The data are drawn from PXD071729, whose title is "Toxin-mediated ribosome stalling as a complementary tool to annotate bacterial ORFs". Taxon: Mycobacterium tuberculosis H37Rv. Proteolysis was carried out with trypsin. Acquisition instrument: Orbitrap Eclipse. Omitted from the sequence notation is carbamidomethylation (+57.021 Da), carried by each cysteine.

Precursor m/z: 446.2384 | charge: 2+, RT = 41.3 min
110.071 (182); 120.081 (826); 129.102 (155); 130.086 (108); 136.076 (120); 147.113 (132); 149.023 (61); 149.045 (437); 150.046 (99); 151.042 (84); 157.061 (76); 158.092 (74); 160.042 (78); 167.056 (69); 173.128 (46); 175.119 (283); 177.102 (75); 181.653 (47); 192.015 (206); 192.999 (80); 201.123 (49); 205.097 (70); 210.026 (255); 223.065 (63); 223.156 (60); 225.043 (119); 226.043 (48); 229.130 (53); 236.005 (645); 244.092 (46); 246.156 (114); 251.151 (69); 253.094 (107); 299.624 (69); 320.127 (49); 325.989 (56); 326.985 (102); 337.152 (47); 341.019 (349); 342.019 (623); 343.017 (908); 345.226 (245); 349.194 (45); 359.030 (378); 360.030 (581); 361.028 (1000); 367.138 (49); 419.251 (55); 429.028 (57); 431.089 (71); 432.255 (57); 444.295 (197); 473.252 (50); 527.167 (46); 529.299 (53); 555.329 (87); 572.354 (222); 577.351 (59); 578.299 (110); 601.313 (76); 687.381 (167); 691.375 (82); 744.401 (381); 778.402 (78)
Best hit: FGDQVVAR - high, 99%
Mods: none | Formula: C39H62N12O12 | Cleavages seen: 7 of 7 | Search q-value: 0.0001 | Source protein: Coproporphyrinogen III oxidase (cgoX, P9WMP1) | Organism: Mycobacterium tuberculosis | Measured neutral mass: 890.462 Da | Stretches of unproven order: none
Ions assigned: 120.081 = imm. F, 744.401 = y7, 175.119 = y1, 345.226 = y3, 572.354 = y5, 444.295 = y4, 687.381 = y6, 246.156 = y2, 555.329 = y5-NH3, 177.102 = a2, 158.092 = y1-NH3, 205.097 = b2, 229.130 = y2-NH3, 320.127 = b3